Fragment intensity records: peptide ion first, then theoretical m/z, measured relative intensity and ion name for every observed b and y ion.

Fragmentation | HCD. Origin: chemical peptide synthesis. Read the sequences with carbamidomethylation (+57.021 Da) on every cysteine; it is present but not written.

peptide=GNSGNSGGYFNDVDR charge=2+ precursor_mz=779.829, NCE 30
172.072/0.27 <b2>
175.119/0.39 <y1>
259.104/0.22 <b3>
290.146/0.22 <y2>
316.125/0.05 <b4>
389.214/0.27 <y3>
504.241/0.24 <y4>
517.200/0.07 <b6>
618.284/0.42 <y5>
765.353/0.73 <y6>
928.416/0.40 <y7>
985.437/0.53 <y8>
1042.459/1.00 <y9>
1129.491/0.77 <y10>
1243.534/0.19 <y11>
1300.555/0.23 <y12>
1387.587/0.10 <y13>

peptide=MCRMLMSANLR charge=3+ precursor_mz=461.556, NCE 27
175.119/0.15 <y1>
224.593/0.02 <b3++>
280.661/0.02 <y5++>
288.203/0.02 <y2>
290.114/0.14 <b4++>
346.656/0.09 <b5++>
402.246/0.19 <y3>
448.180/0.09 <b3>
473.283/0.26 <y4>
546.294/0.14 <y9++>
560.315/1.00 <y5>
579.220/0.15 <b4>
626.310/0.72 <y10++>
691.356/0.40 <y6>
692.304/0.51 <b5>
823.345/0.10 <b6>

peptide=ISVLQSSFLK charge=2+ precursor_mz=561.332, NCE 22
147.113/0.25 <y1>
201.123/0.81 <b2>
300.192/0.30 <b3>
411.740/0.07 <y7++>
413.276/0.21 <b4>
461.274/0.42 <y8++>
494.297/0.10 <y4>
504.790/0.12 <y9++>
541.334/0.06 <b5>
581.329/0.48 <y5>
709.388/0.79 <y6>
715.398/0.13 <b7>
822.472/1.00 <y7>
921.540/0.74 <y8>
1008.572/0.52 <y9>

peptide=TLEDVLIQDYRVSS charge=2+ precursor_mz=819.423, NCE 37
106.050/0.02 <y1>
193.082/0.03 <y2>
215.139/0.71 <b2>
292.150/0.01 <y3>
344.182/0.10 <b3>
448.251/0.12 <y4>
459.209/0.33 <b4>
558.277/0.09 <b5>
611.315/1.00 <y5>
671.361/0.03 <b6>
726.342/0.17 <y6>
784.445/0.01 <b7>
854.400/0.33 <y7>
967.484/0.41 <y8>
1080.568/0.42 <y9>
1179.637/0.12 <y10>
1294.664/0.12 <y11>
1346.695/0.01 <b11>
1423.706/0.14 <y12>

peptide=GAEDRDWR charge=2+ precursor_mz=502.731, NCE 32
129.066/0.07 <b2>
175.119/0.14 <y1>
258.108/0.01 <b3>
316.667/0.24 <y4++>
361.198/1.00 <y2>
374.180/0.20 <y5++>
438.702/0.01 <y6++>
476.225/0.04 <y3>
529.237/0.03 <b5>
644.263/0.80 <b6>
830.343/0.04 <b7>

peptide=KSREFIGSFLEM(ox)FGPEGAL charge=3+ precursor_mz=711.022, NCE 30
132.102/0.81 <y1>
203.139/0.26 <y2>
260.160/0.11 <y3>
381.219/0.03 <b6++>
453.246/0.03 <b8++>
486.256/0.15 <y5>
501.278/0.02 <b4>
526.780/0.09 <b9++>
543.277/0.07 <y6>
583.322/0.10 <b10++>
647.843/0.19 <b11++>
648.346/0.15 <b5>
721.361/0.42 <b12++>
761.430/0.08 <b6>
794.895/0.30 <b13++>
818.452/0.04 <b7>
823.406/1.00 <b14++>
871.932/0.05 <b15++>
905.484/0.07 <b8>
936.453/0.25 <b16++>
964.964/0.68 <b17++>
1000.483/0.45 <b18++>
1052.552/0.05 <b9>
1165.636/0.04 <b10>
1294.679/0.04 <b11>